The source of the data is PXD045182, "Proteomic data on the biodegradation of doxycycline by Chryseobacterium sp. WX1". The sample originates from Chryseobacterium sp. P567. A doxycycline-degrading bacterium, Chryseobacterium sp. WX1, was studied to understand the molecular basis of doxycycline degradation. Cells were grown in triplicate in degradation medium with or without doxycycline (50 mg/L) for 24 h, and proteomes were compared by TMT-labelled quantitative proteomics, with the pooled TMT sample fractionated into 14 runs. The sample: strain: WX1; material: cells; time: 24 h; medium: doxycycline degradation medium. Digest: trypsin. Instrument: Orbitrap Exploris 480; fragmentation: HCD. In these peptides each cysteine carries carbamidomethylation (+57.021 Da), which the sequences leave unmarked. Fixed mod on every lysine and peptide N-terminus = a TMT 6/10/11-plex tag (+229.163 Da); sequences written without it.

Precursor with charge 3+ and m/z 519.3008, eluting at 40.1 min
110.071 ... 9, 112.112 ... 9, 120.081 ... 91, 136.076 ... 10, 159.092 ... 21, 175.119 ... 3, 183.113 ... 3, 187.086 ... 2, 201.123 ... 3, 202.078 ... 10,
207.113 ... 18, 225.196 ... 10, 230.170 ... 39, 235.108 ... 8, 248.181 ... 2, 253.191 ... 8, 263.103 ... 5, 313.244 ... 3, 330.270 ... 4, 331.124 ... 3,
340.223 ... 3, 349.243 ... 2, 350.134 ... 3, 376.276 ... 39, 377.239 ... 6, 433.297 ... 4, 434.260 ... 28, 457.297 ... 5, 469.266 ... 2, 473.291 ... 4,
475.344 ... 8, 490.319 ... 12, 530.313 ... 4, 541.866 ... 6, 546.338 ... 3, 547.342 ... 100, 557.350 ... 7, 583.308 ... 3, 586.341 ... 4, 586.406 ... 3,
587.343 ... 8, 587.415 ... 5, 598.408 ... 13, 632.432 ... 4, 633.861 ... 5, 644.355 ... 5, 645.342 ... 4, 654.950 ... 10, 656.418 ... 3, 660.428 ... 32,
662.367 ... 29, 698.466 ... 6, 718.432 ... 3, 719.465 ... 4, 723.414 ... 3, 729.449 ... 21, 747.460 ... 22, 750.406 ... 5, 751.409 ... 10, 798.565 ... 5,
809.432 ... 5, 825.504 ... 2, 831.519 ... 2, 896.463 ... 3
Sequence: FGILSFN[+0.9840]GNK [95%]
Modified residues: deamidation on N7 | Calculated monoisotopic mass: 1554.8812 Da | Precursor error: -0.4 ppm | Intensity explained: 69% | Bond coverage: 8 of 9 | Protein: GDP-perosamine synthase (EU348_05020, A0A411DJP1) | Location: 182-191 | Stretches of unproven order: N7-G8
Peak annotations:
y1 376.276
y2 490.319
y4 662.367
y5 809.432
y6 896.463
b1 377.239
b2 434.260
b3 547.342
b4 660.428
b5 747.460
y2-NH3 473.291
y3-NH3 530.313
y4-H2O 644.355
y4-NH3 645.342
b5-H2O 729.449
a1 349.243
a4 632.432
a5 719.465
LS-H2O internal 183.113
LS internal 201.123
SF-CO internal 207.113
SF internal 235.108
FN[+0.9840] internal 263.103
SFN[+0.9840] internal 350.134
immonium F 120.081
whole tag 230.170